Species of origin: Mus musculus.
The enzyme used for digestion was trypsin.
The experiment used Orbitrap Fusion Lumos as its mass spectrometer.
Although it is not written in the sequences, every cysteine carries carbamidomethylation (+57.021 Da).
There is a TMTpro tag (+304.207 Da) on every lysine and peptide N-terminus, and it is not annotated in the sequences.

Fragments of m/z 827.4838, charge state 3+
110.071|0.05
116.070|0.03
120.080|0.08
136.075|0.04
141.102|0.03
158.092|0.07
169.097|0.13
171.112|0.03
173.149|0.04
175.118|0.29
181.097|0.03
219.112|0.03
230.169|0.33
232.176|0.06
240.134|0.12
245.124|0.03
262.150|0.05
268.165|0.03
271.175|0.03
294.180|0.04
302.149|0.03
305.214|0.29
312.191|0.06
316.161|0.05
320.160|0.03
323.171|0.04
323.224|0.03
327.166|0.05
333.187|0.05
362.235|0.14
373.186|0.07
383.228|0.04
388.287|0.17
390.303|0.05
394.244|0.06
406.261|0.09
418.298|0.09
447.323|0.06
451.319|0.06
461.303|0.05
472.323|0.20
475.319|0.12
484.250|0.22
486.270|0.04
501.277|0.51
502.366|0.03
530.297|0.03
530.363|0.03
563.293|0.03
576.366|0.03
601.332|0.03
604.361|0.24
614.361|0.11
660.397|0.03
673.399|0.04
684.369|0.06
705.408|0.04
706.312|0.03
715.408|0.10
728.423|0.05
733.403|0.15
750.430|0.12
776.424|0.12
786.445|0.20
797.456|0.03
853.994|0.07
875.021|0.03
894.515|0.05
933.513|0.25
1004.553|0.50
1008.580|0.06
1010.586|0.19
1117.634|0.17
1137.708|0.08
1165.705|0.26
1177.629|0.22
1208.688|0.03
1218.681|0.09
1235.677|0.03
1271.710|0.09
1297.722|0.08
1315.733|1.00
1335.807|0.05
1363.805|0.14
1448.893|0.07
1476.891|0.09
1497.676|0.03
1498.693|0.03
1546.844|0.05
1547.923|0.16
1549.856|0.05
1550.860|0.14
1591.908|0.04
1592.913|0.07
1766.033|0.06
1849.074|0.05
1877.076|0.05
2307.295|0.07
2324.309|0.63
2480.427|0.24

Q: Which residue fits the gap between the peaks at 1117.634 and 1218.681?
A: The spacing comes out at 101.047. That corresponds to threonine (T), residue mass 101.048.

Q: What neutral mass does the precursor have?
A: 2479.430 Da = 3 × (m/z − 1.00728).

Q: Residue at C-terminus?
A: R, that is, arginine.

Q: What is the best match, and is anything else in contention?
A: GLEEKPTIAFATIPAASR
Assignment confidence: 99%

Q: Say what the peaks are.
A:
- 175.118: y1 +R
- 262.150: y2 +S
- 333.187: y3 +A
- 501.277: y5 +PA
- 614.361: y6 +I
- 715.408: y7 +T
- 786.445: y8 +A
- 933.513: y9 +F
- 1004.553: y10 +A
- 1117.634: y11 +I
- 1218.681: y12 +T
- 1315.733: y13 +P
- 1877.076: y15 +EK
- 362.235: b1 +G
- 475.319: b2 +L
- 604.361: b3 +E
- 733.403: b4 +E
- 1165.705: b5 +K
- 1363.805: b7 +PT
- 1476.891: b8 +I
- 1547.923: b9 +A
- 1766.033: b11 +FA
- 158.092: y1-NH3
- 245.124: y2-NH3
- 316.161: y3-NH3
- 484.250: y5-NH3
- 601.332: y12-NH3(2+)
- 1297.722: y13-H2O
- 673.399: b7-H2O(2+)
- 1849.074: b12-H2O
- 447.323: a2
- 576.366: a3
- 705.408: a4
- 1137.708: a5
- 1335.807: a7
- 1448.893: a8
- 2480.427: p
- 141.102: int. PA-CO
- 169.097: int. PA
- 219.112: int. AF
- 240.134: int. PAA
- 294.180: int. PTI-H2O
- 302.149: int. FAT-H2O
- 312.191: int. PTI
- 320.160: int. FAT
- 327.166: int. PAAS
- 383.228: int. PTIA
- 502.366: int. KP-CO
- 530.297: int. PTIAF
- 530.363: int. KP
- 120.080: imm F
- 305.214: tag ion

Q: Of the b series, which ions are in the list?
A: b1, b2, b3, b4, b5, b7, b8, b9 and b11.

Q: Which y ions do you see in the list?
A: y1, y2, y3, y5, y6, y7, y8, y9, y10, y11, y12, y13 and y15.

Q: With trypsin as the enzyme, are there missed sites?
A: No missed sites.

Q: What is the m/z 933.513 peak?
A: m/z 933.513 represents y9, namely the last 9 residues (FATIPAASR), charge 1+.